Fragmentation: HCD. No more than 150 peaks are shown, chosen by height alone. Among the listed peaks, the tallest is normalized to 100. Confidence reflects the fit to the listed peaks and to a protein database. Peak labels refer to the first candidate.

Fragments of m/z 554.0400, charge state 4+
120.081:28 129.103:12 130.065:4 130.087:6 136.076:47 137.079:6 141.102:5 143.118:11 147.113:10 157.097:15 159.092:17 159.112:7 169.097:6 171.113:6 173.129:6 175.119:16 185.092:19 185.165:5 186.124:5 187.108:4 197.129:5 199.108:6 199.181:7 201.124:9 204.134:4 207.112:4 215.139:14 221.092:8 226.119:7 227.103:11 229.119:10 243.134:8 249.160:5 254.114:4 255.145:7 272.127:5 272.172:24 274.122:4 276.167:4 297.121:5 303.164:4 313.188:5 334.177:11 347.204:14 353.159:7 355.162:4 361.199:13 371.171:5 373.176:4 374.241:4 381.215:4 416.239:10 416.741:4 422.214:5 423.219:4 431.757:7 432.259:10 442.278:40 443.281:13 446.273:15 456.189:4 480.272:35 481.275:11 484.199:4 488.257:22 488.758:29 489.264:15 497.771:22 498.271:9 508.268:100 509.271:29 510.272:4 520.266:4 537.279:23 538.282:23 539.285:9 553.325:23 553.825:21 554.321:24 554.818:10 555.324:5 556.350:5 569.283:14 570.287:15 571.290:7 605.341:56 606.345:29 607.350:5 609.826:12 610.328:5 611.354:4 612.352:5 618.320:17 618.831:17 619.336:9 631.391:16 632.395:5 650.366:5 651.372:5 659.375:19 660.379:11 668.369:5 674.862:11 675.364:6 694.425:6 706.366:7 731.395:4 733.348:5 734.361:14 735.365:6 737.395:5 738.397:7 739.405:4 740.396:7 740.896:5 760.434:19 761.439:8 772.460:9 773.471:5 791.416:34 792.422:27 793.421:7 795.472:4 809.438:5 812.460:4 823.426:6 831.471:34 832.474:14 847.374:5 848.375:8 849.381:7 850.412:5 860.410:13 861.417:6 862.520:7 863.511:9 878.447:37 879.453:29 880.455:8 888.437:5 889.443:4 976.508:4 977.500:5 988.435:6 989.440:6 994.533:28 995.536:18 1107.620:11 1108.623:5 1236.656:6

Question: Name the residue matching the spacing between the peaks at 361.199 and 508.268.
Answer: A difference of 147.069 is observed; it matches phenylalanine (F), residue mass 147.068.

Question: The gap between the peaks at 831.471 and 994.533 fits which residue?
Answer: The distance between the peaks is 163.062, which fits the residue mass of tyrosine (Y), 163.063.

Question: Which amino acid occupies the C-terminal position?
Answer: Glycine (G)

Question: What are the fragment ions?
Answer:
631.39 → y6
760.43 → y7 +E
831.47 → y8 +A
416.24 → y8++
994.53 → y9 +Y
497.77 → y9++
1107.62 → y10 +L
1236.66 → y11 +E
618.83 → y11++
668.37 → y12++ +V
740.40 → y14++ +GS
618.32 → y17+++ +FPE
361.20 → b3 +RFG
508.27 → b4 +F
303.16 → b5++ +P
734.36 → b6 +E
609.83 → y11-H2O++
731.40 → y14-H2O++
860.41 → b8-H2O
480.27 → a4
706.37 → a6
373.18 → EGSV internal
120.08 → Imm-F
136.08 → Imm-Y
137.08 → Imm-Y M+1
416.74 → y8++ M+1
481.28 → a4 M+1
498.27 → y9++ M+1
509.27 → b4 M+1
510.27 → b4 M+2
610.33 → y11-H2O++ M+1
619.34 → y11++ M+1
632.40 → y6 M+1
735.37 → b6 M+1
740.90 → y14++ M+1
761.44 → y7 M+1
832.47 → y8 M+1
861.42 → b8-H2O M+1
995.54 → y9 M+1
1108.62 → y10 M+1

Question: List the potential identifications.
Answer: RFGFPEGSVELYAEKVATRG
ID confidence: 99%